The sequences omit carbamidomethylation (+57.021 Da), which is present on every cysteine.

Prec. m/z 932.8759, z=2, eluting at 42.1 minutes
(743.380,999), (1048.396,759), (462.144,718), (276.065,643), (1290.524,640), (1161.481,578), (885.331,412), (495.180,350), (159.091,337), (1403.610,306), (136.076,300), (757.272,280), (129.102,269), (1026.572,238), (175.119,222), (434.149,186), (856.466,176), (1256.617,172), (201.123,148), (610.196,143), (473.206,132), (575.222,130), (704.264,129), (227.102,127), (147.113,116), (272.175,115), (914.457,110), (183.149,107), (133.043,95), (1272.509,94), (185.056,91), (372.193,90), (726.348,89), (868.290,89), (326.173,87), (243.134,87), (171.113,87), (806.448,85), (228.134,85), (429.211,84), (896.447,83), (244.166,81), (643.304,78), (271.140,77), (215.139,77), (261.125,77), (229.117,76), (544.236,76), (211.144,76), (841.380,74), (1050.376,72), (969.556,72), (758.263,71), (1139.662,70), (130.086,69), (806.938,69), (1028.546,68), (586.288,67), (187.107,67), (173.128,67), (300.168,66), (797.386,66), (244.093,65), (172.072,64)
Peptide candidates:
#1 CDWLELYQFDCCR - 99%
Formula: C80H113N21O25S3; Precursor error: -0.3 ppm; Bonds covered: 9 of 12; Residues the ladder does not order: C1-D2, F9-D10
Peak assignments: 175.12 (y1); 495.18 (y3); 757.27 (y5); 885.33 (y6); 1048.40 (y7); 1161.48 (y8); 1290.52 (y9); 1403.61 (y10); 276.07 (b2); 462.14 (b3); 575.22 (b4); 704.26 (b5); 1272.51 (y9-H2O); 133.04 (a1); 434.15 (a3); 215.14 (int LE-CO); 243.13 (int LE); 272.18 (int WL-CO); 300.17 (int WL); 429.21 (int WLE); 544.24 (int DWLE); 136.08 (imm(Y)); 159.09 (imm(W))

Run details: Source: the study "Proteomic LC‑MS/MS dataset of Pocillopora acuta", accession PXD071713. Biological source: Pocillopora acuta. Sample details: material: whole larvae (pool of 10); time: stage 4 settler. Protein cleavage by trypsin. For these measurements the instrument was Q Exactive HF and fragmentation was done by HCD.